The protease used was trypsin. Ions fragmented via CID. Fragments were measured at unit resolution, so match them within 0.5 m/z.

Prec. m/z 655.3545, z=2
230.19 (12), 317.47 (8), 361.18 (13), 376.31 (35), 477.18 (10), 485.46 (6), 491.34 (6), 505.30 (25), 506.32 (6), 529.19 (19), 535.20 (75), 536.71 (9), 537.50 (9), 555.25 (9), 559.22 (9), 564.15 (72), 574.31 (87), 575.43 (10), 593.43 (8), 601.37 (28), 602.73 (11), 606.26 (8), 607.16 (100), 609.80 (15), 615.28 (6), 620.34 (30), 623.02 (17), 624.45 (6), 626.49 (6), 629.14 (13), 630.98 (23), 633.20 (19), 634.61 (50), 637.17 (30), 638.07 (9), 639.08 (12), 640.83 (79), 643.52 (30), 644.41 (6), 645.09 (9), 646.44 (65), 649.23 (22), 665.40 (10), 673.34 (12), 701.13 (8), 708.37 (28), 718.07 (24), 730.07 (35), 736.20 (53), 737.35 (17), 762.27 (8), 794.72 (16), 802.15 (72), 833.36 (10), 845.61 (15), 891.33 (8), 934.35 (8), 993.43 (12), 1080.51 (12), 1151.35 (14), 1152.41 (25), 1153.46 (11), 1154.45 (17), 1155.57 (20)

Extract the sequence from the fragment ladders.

The precursor's neutral mass is 1308.694 Da, given m/z 655.3545 and charge 2+.

The y-ion series, read from the C-terminus, with a start of 19.018 (water plus a proton):
y1 376.31: +357.29 = K(+229.16)
y3 574.31: +198.00 = possibly P + T, or V + V
y4 673.34: +99.03 = V
y6 993.43: +320.09 = maybe C(+57.02) + C(+57.02)
Step from the last y ion to MH+: 316.27 = S with the terminal +229.16

b ladder (N-terminus first), start = proton (1.007):
b? 637.17: +636.16 = an unassigned stretch
b? 736.20: +99.03 = V
b? 934.35: +198.15 = possibly P + T, or V + V
From the last b ion to the whole peptide (MH+, less water): 357.34 = K(+229.16)

Partial sequence: [+229.1629]-S(320.09 Da)V(198.15 Da)K[+229.1629].

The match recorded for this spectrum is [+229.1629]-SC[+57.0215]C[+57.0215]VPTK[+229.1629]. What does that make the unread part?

Gap 320.09 -> C[+57.0215]C[+57.0215] (320.061)
Gap 198.15 -> PT (198.100)
Peptide mass: 1308.694 Da (calculated).

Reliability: highly likely, 95%
Interpreted peaks:
376.31 y1
574.31 y3
673.34 y4
993.43 y6
637.17 b3
736.20 b4
934.35 b6
477.18 b2 or y2
833.36 y5 or b5
646.44 prec-H2O++
575.43 y3 13C
638.07 b3 13C
737.35 b4 13C